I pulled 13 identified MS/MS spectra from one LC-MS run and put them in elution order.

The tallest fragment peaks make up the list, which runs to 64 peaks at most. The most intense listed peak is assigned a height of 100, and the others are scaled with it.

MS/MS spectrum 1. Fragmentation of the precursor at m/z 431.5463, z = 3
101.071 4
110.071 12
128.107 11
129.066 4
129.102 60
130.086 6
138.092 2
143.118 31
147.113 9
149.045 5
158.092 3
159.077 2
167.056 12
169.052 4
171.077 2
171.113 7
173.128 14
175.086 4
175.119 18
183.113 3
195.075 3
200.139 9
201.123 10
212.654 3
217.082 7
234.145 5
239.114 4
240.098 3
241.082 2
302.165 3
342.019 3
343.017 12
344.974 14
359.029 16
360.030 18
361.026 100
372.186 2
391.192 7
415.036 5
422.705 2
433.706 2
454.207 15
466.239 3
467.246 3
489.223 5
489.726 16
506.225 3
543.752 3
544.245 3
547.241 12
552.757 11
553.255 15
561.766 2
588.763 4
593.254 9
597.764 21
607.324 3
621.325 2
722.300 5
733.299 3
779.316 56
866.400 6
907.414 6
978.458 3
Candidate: AVQQSGDKNMSK
ID confidence: 90%
Runners-up: nothing close
Modifications: none; Precursor error: -1.5 ppm; Taxon: Mus musculus; Stretches of unproven order: A1-V2, S5-D7, K8-M10
What each peak is: immonium Q 101.07, y1-H2O 129.10, y1-NH3 130.09, a2 143.12, y1 147.11, b2 171.11, y2 234.15, y8 2+ 433.71, y9-NH3 2+ 489.22, y10-H2O 2+ 552.76, y10-NH3 2+ 553.26, y10 2+ 561.77, y5 607.32, y8 866.40
Likely interfering peptide: VTDAKGESDTDR/3 at m/z 431.87, with y1 175.12, b2 201.12, y3 391.19, y5 593.25, y6 722.30, y7 779.32, y8 907.41

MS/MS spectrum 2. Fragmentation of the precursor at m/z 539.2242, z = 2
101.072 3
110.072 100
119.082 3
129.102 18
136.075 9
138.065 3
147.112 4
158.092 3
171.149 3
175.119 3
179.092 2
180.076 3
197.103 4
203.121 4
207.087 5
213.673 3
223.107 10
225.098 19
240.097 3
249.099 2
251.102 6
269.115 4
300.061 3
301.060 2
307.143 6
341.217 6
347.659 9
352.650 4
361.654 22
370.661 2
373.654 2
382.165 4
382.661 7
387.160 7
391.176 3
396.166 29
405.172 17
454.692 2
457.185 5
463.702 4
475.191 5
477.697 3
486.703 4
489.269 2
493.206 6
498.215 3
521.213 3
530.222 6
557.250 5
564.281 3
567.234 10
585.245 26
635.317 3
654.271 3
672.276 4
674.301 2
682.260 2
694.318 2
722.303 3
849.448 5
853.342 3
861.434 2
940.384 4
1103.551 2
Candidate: HSTMQHSYS
ID confidence: 99%
Runners-up: nothing close
Modifications: none; Precursor error: -0.6 ppm; Stretches of unproven order: T3-M4
What each peak is: immonium Q 101.07, immonium H 110.07, immonium Y 136.08, a2 197.10, b2-H2O 207.09, b2 225.10, y2-H2O 251.10, y2 269.12, b6-H2O 2+ 352.65, b6 2+ 361.65, b7-H2O 2+ 396.17, b7 2+ 405.17, b4 457.19, y4-H2O 475.19, b8-H2O 2+ 477.70, b8 2+ 486.70, y4 493.21, int. TMQH 498.22, parent-H2O 2+ 530.22, a5 557.25, b5-H2O 567.23, b5 585.25, b6 722.30, y7 853.34, y8 940.38

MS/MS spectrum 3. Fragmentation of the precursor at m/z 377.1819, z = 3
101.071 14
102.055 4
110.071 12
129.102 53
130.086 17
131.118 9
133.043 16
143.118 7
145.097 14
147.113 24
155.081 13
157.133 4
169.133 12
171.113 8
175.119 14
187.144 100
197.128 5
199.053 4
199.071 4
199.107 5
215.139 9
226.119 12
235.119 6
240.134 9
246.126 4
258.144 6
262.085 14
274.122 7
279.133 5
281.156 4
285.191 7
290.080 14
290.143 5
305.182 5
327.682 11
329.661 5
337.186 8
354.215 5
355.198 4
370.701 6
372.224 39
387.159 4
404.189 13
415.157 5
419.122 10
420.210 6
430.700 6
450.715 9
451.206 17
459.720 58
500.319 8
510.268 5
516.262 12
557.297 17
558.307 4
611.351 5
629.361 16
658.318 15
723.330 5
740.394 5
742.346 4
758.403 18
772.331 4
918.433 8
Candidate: TAPHC(cam)LESSK
ID confidence: 90%
Runners-up: nothing close
Modifications: carbamidomethylation on C5; Precursor error: +0.5 ppm; Taxon: Mus musculus; Stretches of unproven order: T1-P3, C5-S9
What each peak is: immonium E 102.06, immonium H 110.07, y1-H2O 129.10, y1-NH3 130.09, immonium C(cam) 133.04, a2 145.10, y1 147.11, b2-H2O 155.08, y7 2+ 430.70, y6 723.33

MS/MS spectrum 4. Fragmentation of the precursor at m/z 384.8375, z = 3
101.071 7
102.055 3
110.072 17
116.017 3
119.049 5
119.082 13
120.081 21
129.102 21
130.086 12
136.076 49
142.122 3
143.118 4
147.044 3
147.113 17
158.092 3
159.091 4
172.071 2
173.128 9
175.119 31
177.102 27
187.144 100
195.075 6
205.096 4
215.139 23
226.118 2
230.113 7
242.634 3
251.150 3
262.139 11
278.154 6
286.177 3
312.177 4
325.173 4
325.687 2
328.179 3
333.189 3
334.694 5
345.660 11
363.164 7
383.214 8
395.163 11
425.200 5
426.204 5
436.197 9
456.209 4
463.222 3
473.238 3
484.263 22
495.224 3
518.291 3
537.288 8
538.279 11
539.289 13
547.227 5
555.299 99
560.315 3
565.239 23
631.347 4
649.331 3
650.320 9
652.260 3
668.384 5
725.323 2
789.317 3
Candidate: YSLHENM(ox)DK
ID confidence: 99%
Runners-up: nothing close
Modifications: oxidation on M7; Precursor error: -0.9 ppm; Taxon: Mus musculus; Stretches of unproven order: S2-L3, E5-M7
What each peak is: immonium E 102.06, immonium H 110.07, y1-H2O 129.10, y1-NH3 130.09, immonium Y 136.08, y1 147.11, y2 262.14, y6-CH4SO 2+ 363.16, y6 2+ 395.16, y8-CH4SO 2+ 463.22, y8 2+ 495.22, y5 652.26, y6-CH4SO 725.32, y6 789.32

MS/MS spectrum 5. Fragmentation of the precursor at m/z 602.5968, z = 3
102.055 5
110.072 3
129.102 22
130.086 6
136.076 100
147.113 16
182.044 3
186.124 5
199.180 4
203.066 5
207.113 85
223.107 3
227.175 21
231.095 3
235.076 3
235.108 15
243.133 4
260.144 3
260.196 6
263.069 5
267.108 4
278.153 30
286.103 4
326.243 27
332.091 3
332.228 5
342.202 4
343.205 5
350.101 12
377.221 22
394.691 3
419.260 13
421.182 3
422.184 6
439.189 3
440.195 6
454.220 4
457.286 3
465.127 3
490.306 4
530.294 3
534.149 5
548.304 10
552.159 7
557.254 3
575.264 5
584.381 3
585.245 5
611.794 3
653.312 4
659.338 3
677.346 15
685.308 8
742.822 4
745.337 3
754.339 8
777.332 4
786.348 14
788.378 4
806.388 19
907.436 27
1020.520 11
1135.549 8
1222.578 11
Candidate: AYSDM(ox)SDLTEEESGKK
ID confidence: 99%
Runners-up: nothing close
Modifications: oxidation on M5; Precursor error: +0.7 ppm; Taxon: Mus musculus; Stretches of unproven order: A1-Y2, G14-K15
What each peak is: immonium E 102.06, y1-H2O 129.10, y1-NH3 130.09, immonium Y 136.08, y1 147.11, int. GK 186.12, int. SD 203.07, a2 207.11, int. TE 231.10, int. M(ox)S 235.08, b2 235.11, int. DM(ox) 263.07, int. SDM(ox)-H2O 332.09, y3 332.23, int. SDM(ox) 350.10, y7-H2O 2+ 394.69, y4 419.26, y8 2+ 454.22, int. DM(ox)SD 465.13, y5-H2O 530.29, y5 548.30, y11 2+ 611.79, y12-CH4SO 2+ 653.31, y6-H2O 659.34, y6 677.35, y12 2+ 685.31, y13 2+ 742.82, y14-H2O 2+ 777.33, y7-H2O 788.38, y7 806.39, y8 907.44, y9 1020.52, y10 1135.55, y11 1222.58

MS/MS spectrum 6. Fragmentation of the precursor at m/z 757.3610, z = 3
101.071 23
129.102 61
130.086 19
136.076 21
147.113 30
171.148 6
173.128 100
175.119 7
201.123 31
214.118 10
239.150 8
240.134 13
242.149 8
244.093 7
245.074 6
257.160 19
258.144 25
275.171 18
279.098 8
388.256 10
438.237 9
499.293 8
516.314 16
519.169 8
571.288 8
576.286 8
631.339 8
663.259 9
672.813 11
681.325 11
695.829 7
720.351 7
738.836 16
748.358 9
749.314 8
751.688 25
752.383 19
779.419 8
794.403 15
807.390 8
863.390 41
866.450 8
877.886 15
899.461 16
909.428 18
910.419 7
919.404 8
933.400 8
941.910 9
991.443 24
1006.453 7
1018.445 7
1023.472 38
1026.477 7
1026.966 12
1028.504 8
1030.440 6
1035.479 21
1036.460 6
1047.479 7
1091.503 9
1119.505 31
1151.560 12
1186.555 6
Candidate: TVEDRFDQQKNDYDQLQK
ID confidence: 99%
Runners-up: nothing close
Modifications: none; Precursor error: +0.0 ppm; Taxon: Mus musculus; Stretches of unproven order: T1-V2, E3-F6
What each peak is: immonium Q 101.07, y1-H2O 129.10, y1-NH3 130.09, immonium Y 136.08, y1 147.11, a2 173.13, b2 201.12, int. QL 242.15, int. DQ 244.09, int. ED 245.07, y2-H2O 257.16, y2-NH3 258.14, y2 275.17, int. DY 279.10, y3 388.26, y4-NH3 499.29, y4 516.31, y9 2+ 576.29, y5 631.34, b11-NH3 2+ 672.81, b11 2+ 681.33, y11-NH3 2+ 695.83, b12 2+ 738.84, b6 748.36, parent-NH3 3+ 751.69, y6 794.40, b7 863.39, b14 2+ 877.89, y7 909.43, b15-NH3 2+ 933.40, b15 2+ 941.91, b8 991.44, y8-NH3 1006.45, y8 1023.47, y16-H2O 2+ 1026.48, y16-NH3 2+ 1026.97, y16 2+ 1035.48, a9 1091.50, b9 1119.51, y9 1151.56

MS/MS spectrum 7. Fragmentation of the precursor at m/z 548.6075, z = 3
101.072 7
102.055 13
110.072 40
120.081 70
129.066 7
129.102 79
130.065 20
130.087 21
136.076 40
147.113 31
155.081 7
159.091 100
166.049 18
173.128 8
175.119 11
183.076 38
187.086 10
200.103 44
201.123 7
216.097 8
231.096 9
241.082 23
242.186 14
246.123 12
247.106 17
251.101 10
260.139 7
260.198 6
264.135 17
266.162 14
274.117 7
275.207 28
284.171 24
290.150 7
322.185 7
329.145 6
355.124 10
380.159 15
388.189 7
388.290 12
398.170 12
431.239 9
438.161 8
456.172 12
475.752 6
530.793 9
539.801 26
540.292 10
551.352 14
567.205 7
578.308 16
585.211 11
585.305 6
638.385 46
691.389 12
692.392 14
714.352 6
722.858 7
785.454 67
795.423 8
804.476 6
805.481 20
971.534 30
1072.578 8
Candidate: AQEENTWFSYLKK
ID confidence: 99%
Runners-up: nothing close
Modifications: none; Precursor error: +0.9 ppm; Taxon: Mus musculus; Stretches of unproven order: A1-Q2, E4-N5
What each peak is: immonium Q 101.07, immonium E 102.06, immonium F 120.08, y1-H2O 129.10, y1-NH3 130.09, immonium Y 136.08, y1 147.11, immonium W 159.09, b2-NH3 183.08, b2 200.10, int. NT 216.10, int. LK 242.19, int. SY 251.10, y2 275.21, b3 329.15, int. FSY-H2O 380.16, y3 388.29, int. FSY 398.17, y4 551.35, y9-NH3 2+ 585.31, y5 638.39, y11-NH3 2+ 714.35, y11 2+ 722.86, y6 785.45, y7 971.53, y8 1072.58

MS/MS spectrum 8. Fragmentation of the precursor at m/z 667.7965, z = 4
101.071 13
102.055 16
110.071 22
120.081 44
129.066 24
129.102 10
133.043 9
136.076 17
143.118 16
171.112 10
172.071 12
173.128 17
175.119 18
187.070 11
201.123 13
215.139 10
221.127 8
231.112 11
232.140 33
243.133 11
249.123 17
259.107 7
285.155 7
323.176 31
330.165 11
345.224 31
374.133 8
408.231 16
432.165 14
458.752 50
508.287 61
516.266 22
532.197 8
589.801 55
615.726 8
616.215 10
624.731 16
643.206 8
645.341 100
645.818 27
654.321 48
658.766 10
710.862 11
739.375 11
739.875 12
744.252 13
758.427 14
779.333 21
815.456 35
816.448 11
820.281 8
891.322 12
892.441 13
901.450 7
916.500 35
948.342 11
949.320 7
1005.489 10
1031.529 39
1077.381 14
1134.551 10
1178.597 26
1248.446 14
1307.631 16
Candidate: AGGC(cam)C(cam)HTFGENGLEFDTGIHYIGR
ID confidence: 99%
Runners-up: nothing close
Modifications: carbamidomethylation on C4 and carbamidomethylation on C5; Precursor error: -1.0 ppm; Taxon: Mus musculus; Stretches of unproven order: A1-G2, G3-H6
What each peak is: a2 101.07, immonium E 102.06, immonium H 110.07, immonium F 120.08, b2 129.07, immonium C(cam) 133.04, immonium Y 136.08, int. GL-CO 143.12, int. GL 171.11, int. NG 172.07, y1 175.12, int. GE 187.07, int. LE-CO 215.14, int. TF-CO 221.13, int. TF-H2O 231.11, y2 232.14, int. LE 243.13, int. TF 249.12, int. NGL 285.16, y5 2+ 323.18, y3 345.22, y7 2+ 408.23, y8 2+ 458.75, y4 508.29, y9 2+ 516.27, y10 2+ 589.80, b12-H2O 2+ 615.73, b12-NH3 2+ 616.22, b12 2+ 624.73, b6 643.21, y5 645.34, y11 2+ 654.32, y12 2+ 710.86, y13 2+ 739.38, y13 2+ M+1 739.88, b7 744.25, y6 758.43, y7 815.46, b8 891.32, y8 916.50, b9 948.34, y9 1031.53, b10 1077.38, y10 1178.60, b12 1248.45, y11 1307.63

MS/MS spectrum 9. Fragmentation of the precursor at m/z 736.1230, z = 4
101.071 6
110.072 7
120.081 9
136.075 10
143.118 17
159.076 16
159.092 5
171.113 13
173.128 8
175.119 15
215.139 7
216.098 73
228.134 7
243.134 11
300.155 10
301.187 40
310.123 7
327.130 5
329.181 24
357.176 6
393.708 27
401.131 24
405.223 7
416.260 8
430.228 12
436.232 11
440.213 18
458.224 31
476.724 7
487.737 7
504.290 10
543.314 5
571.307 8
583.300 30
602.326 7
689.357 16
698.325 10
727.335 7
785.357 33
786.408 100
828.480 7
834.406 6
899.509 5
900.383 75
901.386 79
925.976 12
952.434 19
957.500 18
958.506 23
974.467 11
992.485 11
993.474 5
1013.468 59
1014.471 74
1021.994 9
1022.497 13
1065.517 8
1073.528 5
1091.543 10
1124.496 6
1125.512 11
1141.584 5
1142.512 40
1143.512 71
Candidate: GPHLVQSDGTVPFWAHAGNAIPSADQIR
ID confidence: 90%
Runners-up: nothing close
Modifications: none; Precursor error: -0.1 ppm; Taxon: Mus musculus; Stretches of unproven order: G1-L4, Q6-D8, G9-T10, P12-A17, G18-A20, A24-D25, Q26-I27
What each peak is: immonium Q 101.07, immonium H 110.07, immonium F 120.08, immonium W 159.09, y1 175.12, int. DQI 357.18, y7 2+ 393.71, b4 405.22, y3 416.26, b10-H2O 2+ 487.74, b5 504.29, y11 2+ 571.31, y5 602.33, y6 689.36, y7 786.41, b8 834.41, y8 899.51, y17 2+ 925.98, b10-H2O 974.47, b10 992.49, b20-NH3 2+ 1013.47, b20 2+ 1021.99, b20 2+ M+1 1022.50, b11-H2O 1073.53, b11 1091.54, y11 1141.58
Likely interfering peptide: TGGLEIDSDFGGFR/2 at m/z 735.85, with b2 159.08, b3 216.10, b4 329.18, y4 436.23, b5 458.22, y5 583.30, y6 698.33, y7 785.36, y8 900.38, y10 1142.51

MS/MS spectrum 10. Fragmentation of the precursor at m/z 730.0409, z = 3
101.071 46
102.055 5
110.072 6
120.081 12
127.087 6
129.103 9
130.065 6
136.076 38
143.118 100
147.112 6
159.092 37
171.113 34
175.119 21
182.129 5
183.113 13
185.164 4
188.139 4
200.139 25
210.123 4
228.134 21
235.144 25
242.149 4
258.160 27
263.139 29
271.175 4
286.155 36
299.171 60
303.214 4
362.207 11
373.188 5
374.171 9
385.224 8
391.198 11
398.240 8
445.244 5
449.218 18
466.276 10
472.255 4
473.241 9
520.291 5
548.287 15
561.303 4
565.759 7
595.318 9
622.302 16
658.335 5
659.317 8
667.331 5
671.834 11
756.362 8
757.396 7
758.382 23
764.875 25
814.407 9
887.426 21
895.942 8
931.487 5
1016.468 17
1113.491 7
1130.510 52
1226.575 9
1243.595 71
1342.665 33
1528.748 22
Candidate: GIQVYVWVLNEEYEYKR
ID confidence: 99%
Runners-up: nothing close
Modifications: none; Precursor error: +0.4 ppm; Taxon: Mus musculus; Stretches of unproven order: G1-I2
What each peak is: immonium Q 101.07, immonium E 102.06, immonium Y 136.08, a2 143.12, immonium W 159.09, b2 171.11, y1 175.12, int. QV-CO 200.14, int. QV 228.13, int. VY-CO 235.14, int. IQ 242.15, int. VW-CO 258.16, int. VY 263.14, a3 271.18, int. VW 286.16, b3 299.17, y2 303.21, int. VYV 362.21, int. VWV 385.22, int. QVY 391.20, b4 398.24, int. YVW 449.22, y3 466.28, int. VYVW 548.29, b5 561.30, y8 2+ 565.76, y4 595.32, y9 2+ 622.30, y10 2+ 671.83, y11-NH3 2+ 756.36, y5 758.38, y11 2+ 764.88, y12 2+ 814.41, y6 887.43, y13 2+ 895.94, y7 1016.47, y8-NH3 1113.49, y8 1130.51, y9-NH3 1226.58, y9 1243.60, y10 1342.67, y11 1528.75

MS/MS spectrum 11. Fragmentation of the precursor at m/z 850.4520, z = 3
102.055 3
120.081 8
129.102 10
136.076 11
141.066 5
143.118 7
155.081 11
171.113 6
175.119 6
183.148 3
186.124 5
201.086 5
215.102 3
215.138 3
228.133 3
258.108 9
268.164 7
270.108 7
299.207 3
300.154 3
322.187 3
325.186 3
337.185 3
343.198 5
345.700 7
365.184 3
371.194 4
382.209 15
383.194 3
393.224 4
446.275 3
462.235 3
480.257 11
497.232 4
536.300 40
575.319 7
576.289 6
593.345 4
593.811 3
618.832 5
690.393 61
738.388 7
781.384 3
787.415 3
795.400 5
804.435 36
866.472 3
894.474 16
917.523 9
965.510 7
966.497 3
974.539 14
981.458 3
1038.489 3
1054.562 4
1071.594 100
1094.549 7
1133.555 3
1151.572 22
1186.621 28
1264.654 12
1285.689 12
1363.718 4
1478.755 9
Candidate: IGKFEYGVAEGIVDPGLNPISAFR
ID confidence: 99%
Runners-up: nothing close
Modifications: none; Precursor error: +0.6 ppm; Taxon: Mus musculus; Stretches of unproven order: I1-G2
What each peak is: immonium E 102.06, immonium F 120.08, immonium Y 136.08, a2 143.12, int. PG 155.08, b2 171.11, y1 175.12, int. GK 186.12, int. AE 201.09, int. VD 215.10, int. LN 228.13, int. AEG 258.11, int. PGL 268.16, int. DPG 270.11, b3 299.21, int. VAE 300.15, y2 322.19, int. LNP 325.19, y6-NH3 2+ 337.19, y6 2+ 345.70, int. AEGI 371.19, int. PGLN 382.21, int. DPGL 383.19, y3 393.22, b4 446.28, int. GKFE 462.24, y4 480.26, y10 2+ 536.30, b5 575.32, b11 2+ 576.29, y5 593.35, y11 2+ 593.81, y6 690.39, b6 738.39, y7-NH3 787.42, b7 795.40, y7 804.44, a8 866.47, b8 894.47, y8 917.52, b9 965.51, y9 974.54, y10-NH3 1054.56, y10 1071.59, b10 1094.55, b11-H2O 1133.56, b11 1151.57, y11 1186.62, b12 1264.65, y12 1285.69, b13 1363.72, b14 1478.76

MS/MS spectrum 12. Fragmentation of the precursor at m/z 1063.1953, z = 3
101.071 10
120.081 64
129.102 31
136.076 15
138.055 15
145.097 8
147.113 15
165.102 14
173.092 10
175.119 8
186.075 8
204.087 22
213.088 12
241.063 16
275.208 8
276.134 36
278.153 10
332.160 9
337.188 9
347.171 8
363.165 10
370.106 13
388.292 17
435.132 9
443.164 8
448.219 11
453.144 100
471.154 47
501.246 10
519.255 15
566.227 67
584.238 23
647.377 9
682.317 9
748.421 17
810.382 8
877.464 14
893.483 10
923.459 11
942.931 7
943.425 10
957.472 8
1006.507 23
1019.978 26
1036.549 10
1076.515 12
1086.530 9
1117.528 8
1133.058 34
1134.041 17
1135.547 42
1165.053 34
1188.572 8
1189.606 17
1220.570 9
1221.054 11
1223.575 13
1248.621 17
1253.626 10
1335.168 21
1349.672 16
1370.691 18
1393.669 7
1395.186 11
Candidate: ATFQAYQILIGKDMEETIEEETSGDLKK
ID confidence: 99%
Runners-up: nothing close
Modifications: none; Precursor error: -0.0 ppm; Taxon: Mus musculus; Stretches of unproven order: A1-T2, F3-Q4, G11-E16, S23-D25
What each peak is: immonium Q 101.07, immonium F 120.08, y1-H2O 129.10, immonium Y 136.08, a2 145.10, y1 147.11, b2 173.09, y2 275.21, int. FQ 276.13, int. FQA 347.17, int. QAY 363.17, y3 388.29, b4 448.22, b5-H2O 501.25, b5 519.26, y6 647.38, b6 682.32, y7 748.42, b7 810.38, y8 877.46, b8 923.46, y9 1006.51, y18 2+ 1019.98, b9 1036.55, y19 2+ 1076.52, y10-H2O 1117.53, y20 2+ 1133.06, y10 1135.55, y21 2+ 1189.61, b21 2+ 1220.57, y11 1248.62, y22 2+ 1253.63, y23 2+ 1335.17, y12 1349.67, y24 2+ 1370.69

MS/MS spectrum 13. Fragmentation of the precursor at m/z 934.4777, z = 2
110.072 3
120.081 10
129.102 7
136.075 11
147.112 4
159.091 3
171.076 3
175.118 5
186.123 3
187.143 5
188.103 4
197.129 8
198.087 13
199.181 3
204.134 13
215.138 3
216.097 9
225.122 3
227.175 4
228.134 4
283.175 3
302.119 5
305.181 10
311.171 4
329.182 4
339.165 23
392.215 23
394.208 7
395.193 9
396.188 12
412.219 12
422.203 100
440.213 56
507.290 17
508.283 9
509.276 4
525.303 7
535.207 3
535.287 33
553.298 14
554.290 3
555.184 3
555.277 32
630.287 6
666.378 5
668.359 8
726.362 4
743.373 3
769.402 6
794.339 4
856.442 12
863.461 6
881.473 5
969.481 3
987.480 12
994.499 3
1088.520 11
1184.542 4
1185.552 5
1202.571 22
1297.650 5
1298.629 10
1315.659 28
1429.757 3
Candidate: (pyro)-QLNTILNTMSTIYSTGK
ID confidence: 99%
Runners-up: nothing close
Modifications: cyclisation to pyroglutamate on the N-terminus; Precursor error: +0.6 ppm; Taxon: Mus musculus; Stretches of unproven order: Q1-L2
What each peak is: y1-H2O 129.10, immonium Y 136.08, y1 147.11, y2-H2O 186.12, int. TI-CO 187.14, int. NT-CO 188.10, a2 197.13, int. NT-H2O 198.09, int. IL-CO 199.18, y2 204.13, int. TI 215.14, int. NT 216.10, b2 225.12, int. IL 227.18, int. LN 228.13, y3 305.18, a3 311.17, int. LNT 329.18, b3 339.17, y4 392.22, a4 412.22, b4-H2O 422.20, b4 440.21, a5 525.30, b5-H2O 535.29, b5 553.30, y5 555.28, b6 666.38, y6 668.36, y7 769.40, y8 856.44, b8-H2O 863.46, b8 881.47, y9-H2O 969.48, y9 987.48, b9-H2O 994.50, y10 1088.52, y11-NH3 1185.55, y11 1202.57, y12-H2O 1297.65, y12-NH3 1298.63, y12 1315.66

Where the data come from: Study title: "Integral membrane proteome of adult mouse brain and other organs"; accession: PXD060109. Species: Mus musculus. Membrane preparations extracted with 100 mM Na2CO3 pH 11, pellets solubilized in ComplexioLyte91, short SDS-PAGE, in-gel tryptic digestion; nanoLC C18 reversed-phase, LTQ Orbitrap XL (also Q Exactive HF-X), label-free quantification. Sample conditions: genotype: wild type; material: intestine; extract: integral membrane fraction (carbonate-extracted); time: adult. Proteins were digested with trypsin.